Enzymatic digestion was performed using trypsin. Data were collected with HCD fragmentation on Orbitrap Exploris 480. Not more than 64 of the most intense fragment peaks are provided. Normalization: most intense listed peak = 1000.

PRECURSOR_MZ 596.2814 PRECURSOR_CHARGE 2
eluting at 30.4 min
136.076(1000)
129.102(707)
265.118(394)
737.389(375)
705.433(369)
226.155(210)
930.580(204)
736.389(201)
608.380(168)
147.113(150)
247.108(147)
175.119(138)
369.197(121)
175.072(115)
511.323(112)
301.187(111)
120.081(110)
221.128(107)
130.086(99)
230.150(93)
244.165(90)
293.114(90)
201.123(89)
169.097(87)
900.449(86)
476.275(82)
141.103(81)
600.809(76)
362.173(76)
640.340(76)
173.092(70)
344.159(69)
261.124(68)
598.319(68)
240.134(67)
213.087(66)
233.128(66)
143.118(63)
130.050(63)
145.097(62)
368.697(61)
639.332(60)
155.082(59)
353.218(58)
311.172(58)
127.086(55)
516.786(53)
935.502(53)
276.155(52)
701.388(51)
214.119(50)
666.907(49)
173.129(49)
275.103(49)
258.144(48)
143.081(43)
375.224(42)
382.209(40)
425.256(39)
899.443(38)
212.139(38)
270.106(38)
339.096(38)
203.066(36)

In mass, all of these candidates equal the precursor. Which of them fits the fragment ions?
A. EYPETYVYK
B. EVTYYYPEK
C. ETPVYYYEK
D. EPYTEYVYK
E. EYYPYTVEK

E, EYYPYTVEK. b and y ions matched in the spectrum: 3 for A, 2 for B, 2 for C, 1 for D and 9 for E.

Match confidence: 0.99
Marked peaks:
129.102  y1-H2O
130.086  y1-NH3
136.076  immonium Y
147.113  y1
258.144  y2-H2O
265.118  a2
275.103  b2-H2O
276.155  y2
293.114  b2
344.159  int PYT-H2O
362.173  int PYT
368.697  y6++
375.224  y3
476.275  y4
639.332  y5
736.389  y6
899.443  y7